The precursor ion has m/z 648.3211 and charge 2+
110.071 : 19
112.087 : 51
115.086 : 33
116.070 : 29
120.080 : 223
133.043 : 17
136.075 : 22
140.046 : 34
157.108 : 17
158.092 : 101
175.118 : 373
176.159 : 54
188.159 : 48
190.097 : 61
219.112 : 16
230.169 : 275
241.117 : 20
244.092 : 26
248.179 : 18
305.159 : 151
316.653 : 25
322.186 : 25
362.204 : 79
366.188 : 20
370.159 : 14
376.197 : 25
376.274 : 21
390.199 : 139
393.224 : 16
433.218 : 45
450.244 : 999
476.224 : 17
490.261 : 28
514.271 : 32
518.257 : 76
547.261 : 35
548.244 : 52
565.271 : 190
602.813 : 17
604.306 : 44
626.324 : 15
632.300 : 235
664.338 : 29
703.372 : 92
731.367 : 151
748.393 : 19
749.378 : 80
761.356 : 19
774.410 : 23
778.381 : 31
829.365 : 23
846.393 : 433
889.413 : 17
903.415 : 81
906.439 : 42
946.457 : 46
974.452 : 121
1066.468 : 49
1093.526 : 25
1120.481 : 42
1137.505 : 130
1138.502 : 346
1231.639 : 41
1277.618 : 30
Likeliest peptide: (+229.16)-C(+57.02)QNVN(+0.98)GAFR
Certainty: almost certain, 99%
Modifications: a TMT 6/10/11-plex tag on the N-terminus, carbamidomethylation on C1 and deamidation on N5
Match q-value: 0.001
Protein: Uncharacterized protein (NEMVEDRAFT_v1g11770, A7SBY8)
Location: 240-248
Fragment annotation:
110.071 : 19 (?)
112.087 : 51 (R-NH3 immonium)
115.086 : 33 (?)
116.070 : 29 (?)
120.080 : 223 (F immonium)
133.043 : 17 (C(cam) immonium)
136.075 : 22 (?)
140.046 : 34 (?)
157.108 : 17 (y1-H2O)
158.092 : 101 (y1-NH3)
175.118 : 373 (y1)
176.159 : 54 (?)
188.159 : 48 (?)
190.097 : 61 (?)
219.112 : 16 (internal AF)
230.169 : 275 (cleaved tag)
241.117 : 20 (?)
244.092 : 26 (internal N(+0.98)GA)
248.179 : 18 (?)
305.159 : 151 (y2-NH3)
316.653 : 25 (?)
322.186 : 25 (y2)
362.204 : 79 (a1)
366.188 : 20 (?)
370.159 : 14 (?)
376.197 : 25 (y3-NH3)
376.274 : 21 (?)
390.199 : 139 (b1)
393.224 : 16 (y3)
433.218 : 45 (y4-NH3)
450.244 : 999 (y4)
476.224 : 17 (?)
490.261 : 28 (a2)
514.271 : 32 (?)
518.257 : 76 (b2)
547.261 : 35 (?)
548.244 : 52 (y5-NH3)
565.271 : 190 (y5)
602.813 : 17 (?)
604.306 : 44 (a3)
626.324 : 15 (?)
632.300 : 235 (b3)
664.338 : 29 (y6)
703.372 : 92 (a4)
731.367 : 151 (b4)
748.393 : 19 (?)
749.378 : 80 (?)
761.356 : 19 (y7-NH3)
774.410 : 23 (?)
778.381 : 31 (y7)
829.365 : 23 (b5-NH3)
846.393 : 433 (b5)
889.413 : 17 (y8-NH3)
903.415 : 81 (b6)
906.439 : 42 (y8)
946.457 : 46 (a7)
974.452 : 121 (b7)
1066.468 : 49 (?)
1093.526 : 25 (?)
1120.481 : 42 (?)
1137.505 : 130 (?)
1138.502 : 346 (?)
1231.639 : 41 (?)
1277.618 : 30 (?)

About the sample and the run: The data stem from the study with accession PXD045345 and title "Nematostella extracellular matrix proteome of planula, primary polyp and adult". The sample was prepared from Nematostella vectensis. The sample: material: decellularized mesoglea (extracellular matrix). The peptides result from digestion with trypsin. Data acquired on Q Exactive.